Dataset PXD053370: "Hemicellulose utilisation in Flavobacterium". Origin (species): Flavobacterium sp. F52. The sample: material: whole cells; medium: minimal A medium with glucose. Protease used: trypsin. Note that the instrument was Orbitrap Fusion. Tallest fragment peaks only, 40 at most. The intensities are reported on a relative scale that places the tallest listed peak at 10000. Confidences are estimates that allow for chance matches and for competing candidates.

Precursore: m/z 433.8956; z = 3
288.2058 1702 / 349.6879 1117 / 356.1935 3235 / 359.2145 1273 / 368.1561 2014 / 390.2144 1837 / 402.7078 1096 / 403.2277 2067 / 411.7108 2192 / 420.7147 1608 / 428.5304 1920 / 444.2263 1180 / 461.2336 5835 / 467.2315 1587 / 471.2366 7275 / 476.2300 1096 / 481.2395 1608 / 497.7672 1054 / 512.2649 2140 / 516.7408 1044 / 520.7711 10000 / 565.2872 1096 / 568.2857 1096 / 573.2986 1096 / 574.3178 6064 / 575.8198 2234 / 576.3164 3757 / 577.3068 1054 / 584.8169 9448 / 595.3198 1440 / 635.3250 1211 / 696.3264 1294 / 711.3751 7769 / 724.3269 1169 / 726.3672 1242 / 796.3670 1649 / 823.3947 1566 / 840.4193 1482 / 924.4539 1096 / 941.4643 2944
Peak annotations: y6^2+ at 356.19, b3 at 359.21, int. TEH at 368.16, y10^3+ at 390.21, b7-NH3^2+ at 411.71, y7^2+ at 420.71, y4 at 461.23, y8^2+ at 471.24, b8-NH3^2+ at 476.23, int. TEHI at 481.24, y9-NH3^2+ at 512.26, y9^2+ at 520.77, b10-H2O^2+ at 568.29, y5 at 574.32, y10-H2O^2+ at 575.82, y10^2+ at 584.82, y6 at 711.38, b6 at 726.37, y7-NH3 at 823.39, y7 at 840.42, y8 at 941.46
Proposed sequence: MKVTEHIENAK
P(correct): 99%
PTMs: none | Formula: C55H94N16O18S | Precursor mass error: -0.2 ppm | Intensity explained: 73% | Bonds covered: 7 of 10 | Observed mass: 1298.665 Da | Residues the ladder does not order: E8-K11